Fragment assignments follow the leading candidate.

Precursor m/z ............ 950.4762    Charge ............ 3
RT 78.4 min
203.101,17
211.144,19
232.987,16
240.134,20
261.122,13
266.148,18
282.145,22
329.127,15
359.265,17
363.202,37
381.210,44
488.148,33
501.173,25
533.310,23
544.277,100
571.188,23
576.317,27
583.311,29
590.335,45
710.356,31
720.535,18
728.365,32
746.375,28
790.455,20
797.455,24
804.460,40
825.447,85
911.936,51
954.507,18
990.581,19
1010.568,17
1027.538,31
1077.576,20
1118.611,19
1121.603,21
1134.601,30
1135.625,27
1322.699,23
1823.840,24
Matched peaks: 359.265: y3; 533.310: y4; 590.335: y5; 804.460: y7; 990.581: y9; 1134.601: y11; 911.936: y18++; 203.101: b2; 583.311: b6; 746.375: b7; 1027.538: b10; 282.145: b3-H2O; 728.365: b7-H2O; 381.210: internal PPSV; 544.277: internal PPSVY
Assignment: TTPPSVYPLAPGC[+57.0215]GDTTGSSVTLGC[+71.0371]LVK
Posterior probability: 40%
Neutral mass: 2848.407 Da

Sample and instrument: The sample was sourced from Arabidopsis thaliana. Sample details: treatment: bait: anti-FLAG immunoprecipitation; extract: anti-FLAG immunoprecipitate. Protease: trypsin. Instrument and fragmentation method: Q Exactive, HCD.